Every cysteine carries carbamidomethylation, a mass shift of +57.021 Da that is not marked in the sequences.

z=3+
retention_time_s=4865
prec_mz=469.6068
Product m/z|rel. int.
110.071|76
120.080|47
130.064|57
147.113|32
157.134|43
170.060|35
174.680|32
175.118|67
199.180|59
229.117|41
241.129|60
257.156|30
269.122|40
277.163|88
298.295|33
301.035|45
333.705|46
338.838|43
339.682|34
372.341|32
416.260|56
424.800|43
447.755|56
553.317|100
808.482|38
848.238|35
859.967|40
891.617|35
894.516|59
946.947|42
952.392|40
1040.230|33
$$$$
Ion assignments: y1 +R 175.118; y3 +QI 416.260; y4 +H 553.317; y4²⁺ 277.163; y5²⁺ +L 333.705; y7 +DL 894.516; y7²⁺ 447.755; b4-H2O 269.122; Imm-H 110.071
First choice: GGTALLDLLHQIR
Estimated probability: 0.90
PTMs: none | Elemental formula: C62H107N19O18 | Explained intensity: 39% | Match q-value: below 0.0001 | Organism: Nitrospira moscoviensis | Measured neutral mass: 1405.799 Da

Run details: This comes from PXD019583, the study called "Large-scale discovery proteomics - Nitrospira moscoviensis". The biological source of the sample is Nitrospira moscoviensis. Proteolysis was carried out with trypsin. The peptides were measured on Q Exactive.